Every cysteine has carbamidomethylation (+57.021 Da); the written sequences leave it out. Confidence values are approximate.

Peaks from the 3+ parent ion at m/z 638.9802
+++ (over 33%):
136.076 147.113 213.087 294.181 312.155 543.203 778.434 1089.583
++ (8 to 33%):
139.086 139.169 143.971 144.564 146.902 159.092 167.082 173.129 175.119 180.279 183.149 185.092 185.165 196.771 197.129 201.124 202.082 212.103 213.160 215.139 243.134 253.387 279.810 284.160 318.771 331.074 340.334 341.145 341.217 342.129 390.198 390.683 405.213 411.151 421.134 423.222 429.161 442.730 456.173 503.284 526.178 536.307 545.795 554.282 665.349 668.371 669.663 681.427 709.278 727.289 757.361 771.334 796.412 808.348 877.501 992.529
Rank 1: NPEDSPSVPDVLEIEFK 0.99
Molecular formula: C85H131N19O31 | Calculated mass: 1913.9258 Da | Intensity explained: 47% | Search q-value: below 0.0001 | Residues whose order the peaks leave open: N1-P2, P6-S7
Annotation: 147.113 y1+ | 212.103 b2+ | 284.160 internal PSV | 294.181 y2+ | 312.155 internal VPD | 341.145 b3+ | 342.129 internal PED | 405.213 y3-H2O+ | 423.222 y3+ | 429.161 internal PEDS | 456.173 b4+ | 526.178 b5-NH3+ | 536.307 y4+ | 543.203 b5+ | 554.282 internal PDVLE | 665.349 y5+ | 709.278 b7-H2O+ | 727.289 b7+ | 778.434 y6+ | 808.348 b8-H2O+ | 877.501 y7+ | 992.529 y8+ | 1089.583 y9+

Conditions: Organism: Dicentrarchus labrax. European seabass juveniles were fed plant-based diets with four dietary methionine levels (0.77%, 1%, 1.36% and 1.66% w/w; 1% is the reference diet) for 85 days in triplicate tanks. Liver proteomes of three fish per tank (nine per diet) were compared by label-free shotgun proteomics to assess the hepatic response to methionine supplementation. Conditions of this sample: material: liver; time: 85 days of feeding. The peptides come from proteins digested with trypsin. Analysis was carried out on Q Exactive.